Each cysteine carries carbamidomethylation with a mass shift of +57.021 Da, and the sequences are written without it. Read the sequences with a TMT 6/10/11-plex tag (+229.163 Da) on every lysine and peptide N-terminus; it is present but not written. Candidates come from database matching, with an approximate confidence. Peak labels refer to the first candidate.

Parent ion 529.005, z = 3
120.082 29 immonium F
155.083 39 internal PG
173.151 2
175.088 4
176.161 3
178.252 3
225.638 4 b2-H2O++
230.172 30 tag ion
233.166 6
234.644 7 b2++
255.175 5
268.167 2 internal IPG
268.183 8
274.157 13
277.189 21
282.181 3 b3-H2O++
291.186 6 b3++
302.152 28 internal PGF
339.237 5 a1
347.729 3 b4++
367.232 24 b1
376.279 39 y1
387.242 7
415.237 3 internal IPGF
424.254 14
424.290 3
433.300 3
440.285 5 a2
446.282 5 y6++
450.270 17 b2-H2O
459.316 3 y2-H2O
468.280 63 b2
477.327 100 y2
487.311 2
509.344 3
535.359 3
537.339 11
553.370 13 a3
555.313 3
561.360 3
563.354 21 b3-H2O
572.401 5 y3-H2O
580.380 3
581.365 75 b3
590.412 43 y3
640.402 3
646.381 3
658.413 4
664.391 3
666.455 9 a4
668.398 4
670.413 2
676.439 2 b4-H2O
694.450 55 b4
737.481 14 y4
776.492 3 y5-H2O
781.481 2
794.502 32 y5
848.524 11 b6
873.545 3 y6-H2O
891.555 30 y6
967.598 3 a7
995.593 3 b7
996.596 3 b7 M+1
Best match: HTIIPGFLTK (near certain)
Modifications: only the fixed ones
Molecular formula: C70[13C]8H127N15[15N]2O17
Theoretical neutral mass: 1583.9805 Da
Protein match: Gamma-glutamyltransferase (Dhaf_3867, B8FS95)
Protein positions: 416-425
Species: Desulfitobacterium hafniense
Neutral mass: 1583.993 Da

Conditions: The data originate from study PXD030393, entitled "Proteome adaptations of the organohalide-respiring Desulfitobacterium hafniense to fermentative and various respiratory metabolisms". Species sampled: Desulfitobacterium hafniense DCB-2. Enzyme used for proteolysis: trypsin. Tandem mass spectra were obtained on Orbitrap Fusion Lumos by means of HCD fragmentation.